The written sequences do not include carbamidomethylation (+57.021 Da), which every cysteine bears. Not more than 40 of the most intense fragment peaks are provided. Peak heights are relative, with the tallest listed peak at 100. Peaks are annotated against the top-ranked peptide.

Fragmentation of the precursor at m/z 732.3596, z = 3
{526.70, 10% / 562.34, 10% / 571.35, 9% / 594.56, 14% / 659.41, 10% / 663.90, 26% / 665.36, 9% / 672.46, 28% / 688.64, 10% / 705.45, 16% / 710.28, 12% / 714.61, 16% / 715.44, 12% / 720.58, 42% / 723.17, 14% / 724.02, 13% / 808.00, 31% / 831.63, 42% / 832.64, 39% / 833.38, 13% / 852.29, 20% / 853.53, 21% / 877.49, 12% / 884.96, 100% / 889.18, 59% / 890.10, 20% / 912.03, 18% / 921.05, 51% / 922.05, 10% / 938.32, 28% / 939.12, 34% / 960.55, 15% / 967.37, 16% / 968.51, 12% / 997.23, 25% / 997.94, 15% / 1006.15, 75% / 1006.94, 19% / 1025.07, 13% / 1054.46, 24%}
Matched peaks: 705.45: y6; 852.29: y7 +F; 967.37: y8 +D; 1054.46: y9 +S; 877.49: y16++; 921.05: y17++ +S; 1006.15: y19++ +GL; 672.46: b14++; 853.53: b17++ +FNT; 960.55: b19++ +TI; 1025.07: b20++ +E; 562.34: b12-H2O++; 571.35: b12++ or b6-H2O; 968.51: y8 13C
Potential peptides:
1. LAGLSFDHAASASDFNTTIEK: 99%
Mods: none | Calculated monoisotopic mass: 2194.0542 Da | Bond coverage: 10 of 20 | Measured neutral mass: 2194.057 Da | Order taken from the database: L1-A2, G3-L4, F6-A12, N16-T17, T18-I19

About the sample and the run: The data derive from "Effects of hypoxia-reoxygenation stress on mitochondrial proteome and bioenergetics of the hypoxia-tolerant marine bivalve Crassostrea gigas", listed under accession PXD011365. The biological material was derived from Magallana gigas. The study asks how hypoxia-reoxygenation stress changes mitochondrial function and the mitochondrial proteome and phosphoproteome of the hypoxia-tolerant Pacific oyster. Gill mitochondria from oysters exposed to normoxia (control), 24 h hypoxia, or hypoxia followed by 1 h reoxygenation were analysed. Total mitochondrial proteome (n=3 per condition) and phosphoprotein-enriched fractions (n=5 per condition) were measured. Sample details: material: gill mitochondria; extract: phosphoprotein-enriched mitochondrial proteins. enzyme=trypsin. MS2 resolution: low (0.5 m/z tolerance).